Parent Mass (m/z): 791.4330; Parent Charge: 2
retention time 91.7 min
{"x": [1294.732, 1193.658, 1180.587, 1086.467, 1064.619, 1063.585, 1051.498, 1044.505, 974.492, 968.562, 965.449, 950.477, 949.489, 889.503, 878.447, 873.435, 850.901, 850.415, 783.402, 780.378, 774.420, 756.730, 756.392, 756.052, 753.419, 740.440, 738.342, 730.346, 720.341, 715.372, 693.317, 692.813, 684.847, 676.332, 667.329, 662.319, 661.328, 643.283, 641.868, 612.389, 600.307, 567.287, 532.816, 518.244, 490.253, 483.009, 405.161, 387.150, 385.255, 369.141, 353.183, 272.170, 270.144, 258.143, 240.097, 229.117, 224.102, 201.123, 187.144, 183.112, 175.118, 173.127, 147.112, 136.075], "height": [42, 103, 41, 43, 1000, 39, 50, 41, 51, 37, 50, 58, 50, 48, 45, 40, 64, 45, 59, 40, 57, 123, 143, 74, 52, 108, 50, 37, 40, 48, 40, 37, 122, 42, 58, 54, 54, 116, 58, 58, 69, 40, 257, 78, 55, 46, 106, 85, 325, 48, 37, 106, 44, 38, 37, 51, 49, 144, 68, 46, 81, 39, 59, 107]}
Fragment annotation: y1 = 175.118 | y3 = 385.255 | y5 = 612.389 | y6 = 740.440 | y9 = 1064.619 | y9(2+) = 532.816 | y10 = 1193.658 | b2 = 201.123 | b5 = 518.244 | b2-H2O = 183.112 | b3-H2O = 270.144 | b11-NH3 = 1180.587 | a2 = 173.127 | a5 = 490.253 | internal SSTE = 405.161 | internal PNLQN = 567.287
Peptide: ISSTEPNLQNIPIR, very high
Molecular formula: C68H116N20O23
Calculated mass: 1580.8522 Da
Error: -0.5 ppm
Explained intensity: 47%
Bond coverage: 7 of 13
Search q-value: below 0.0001
Measured neutral mass: 1580.851 Da

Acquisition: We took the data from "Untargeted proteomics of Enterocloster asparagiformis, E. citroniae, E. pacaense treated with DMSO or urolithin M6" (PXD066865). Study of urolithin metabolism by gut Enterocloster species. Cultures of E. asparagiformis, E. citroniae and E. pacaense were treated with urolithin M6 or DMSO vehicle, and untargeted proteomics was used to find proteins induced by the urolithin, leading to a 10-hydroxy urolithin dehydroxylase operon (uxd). Experimental condition: material: cell lysate; treatment: vehicle (DMSO); time: 4 h. Digest: trypsin. Acquired on Orbitrap Fusion.